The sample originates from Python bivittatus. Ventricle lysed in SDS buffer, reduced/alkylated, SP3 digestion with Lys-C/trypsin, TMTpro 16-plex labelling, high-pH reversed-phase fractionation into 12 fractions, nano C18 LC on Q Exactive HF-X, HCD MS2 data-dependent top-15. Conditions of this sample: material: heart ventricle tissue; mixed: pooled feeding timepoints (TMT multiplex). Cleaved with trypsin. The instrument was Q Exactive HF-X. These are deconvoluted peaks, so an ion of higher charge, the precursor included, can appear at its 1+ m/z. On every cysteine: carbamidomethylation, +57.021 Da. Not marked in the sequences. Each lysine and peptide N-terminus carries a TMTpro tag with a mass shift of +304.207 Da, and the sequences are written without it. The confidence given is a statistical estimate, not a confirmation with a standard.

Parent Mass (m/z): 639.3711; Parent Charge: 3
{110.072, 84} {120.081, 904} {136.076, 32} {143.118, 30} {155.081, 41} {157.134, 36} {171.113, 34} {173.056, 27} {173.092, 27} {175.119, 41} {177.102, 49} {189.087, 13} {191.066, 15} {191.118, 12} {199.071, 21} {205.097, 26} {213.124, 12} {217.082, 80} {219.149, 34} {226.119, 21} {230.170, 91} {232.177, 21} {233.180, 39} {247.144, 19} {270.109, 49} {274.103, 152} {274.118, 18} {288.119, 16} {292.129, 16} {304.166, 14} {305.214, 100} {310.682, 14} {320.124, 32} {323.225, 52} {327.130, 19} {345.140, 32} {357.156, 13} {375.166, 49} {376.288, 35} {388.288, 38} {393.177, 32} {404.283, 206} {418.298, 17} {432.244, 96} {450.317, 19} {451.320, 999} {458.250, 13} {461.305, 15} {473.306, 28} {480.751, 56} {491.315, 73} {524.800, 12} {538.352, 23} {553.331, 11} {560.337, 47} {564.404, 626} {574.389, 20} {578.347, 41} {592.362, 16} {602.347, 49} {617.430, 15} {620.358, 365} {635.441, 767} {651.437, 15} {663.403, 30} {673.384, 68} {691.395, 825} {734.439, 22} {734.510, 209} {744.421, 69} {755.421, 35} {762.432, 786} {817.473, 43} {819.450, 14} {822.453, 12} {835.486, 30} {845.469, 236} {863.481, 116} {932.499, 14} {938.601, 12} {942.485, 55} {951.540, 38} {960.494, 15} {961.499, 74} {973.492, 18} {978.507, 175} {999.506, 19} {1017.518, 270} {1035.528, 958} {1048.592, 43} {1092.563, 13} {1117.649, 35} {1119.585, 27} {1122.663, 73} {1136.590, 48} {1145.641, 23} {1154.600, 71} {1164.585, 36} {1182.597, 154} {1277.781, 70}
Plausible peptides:
- VSEAATDGFVAIK - 99%
Modified residues: only the fixed ones
Matched intensity: 84%
Bonds covered: 12 of 12
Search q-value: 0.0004
Protein: UBX domain-containing protein 4 (UBXN4, A0A9F2WHS4)
Location: 45-57
Protein's organism: Python bivittatus
Neutral mass: 1915.091 Da
What each peak is: 120.081 (F immonium); 143.118 (int(VA-CO)); 155.081 (int(AT-H2O)); 171.113 (int(VA)); 173.056 (int(DG)); 173.092 (int(AT)); 177.102 (int(GF-CO)); 189.087 (int(SE-CO)); 199.071 (int(SE-H2O)); 205.097 (int(GF)); 217.082 (int(SE)); 219.149 (int(FV-CO)); 247.144 (int(FV)); 270.109 (int(SEA-H2O)); 274.103 (int(TDG)); 288.119 (int(SEA)); 304.166 (int(GFV)); 305.214 (tag ion); 320.124 (int(DGF)); 345.140 (int(ATDG)); 376.288 (a1); 404.283 (b1); 451.320 (y1); 473.306 (b2-H2O); 491.315 (b2); 564.404 (y2); 592.362 (a3); 602.347 (b3-H2O); 617.430 (y3-H2O); 620.358 (b3); 635.441 (y3); 663.403 (a4); 673.384 (b4-H2O); 691.395 (b4); 734.439 (a5); 734.510 (y4); 744.421 (b5-H2O); 762.432 (b5); 835.486 (a6); 845.469 (b6-H2O); 863.481 (b6); 938.601 (y6); 960.494 (b7-H2O); 978.507 (b7); 1017.518 (b8-H2O); 1035.528 (b8); 1154.600 (a9); 1164.585 (b9-H2O); 1182.597 (b9)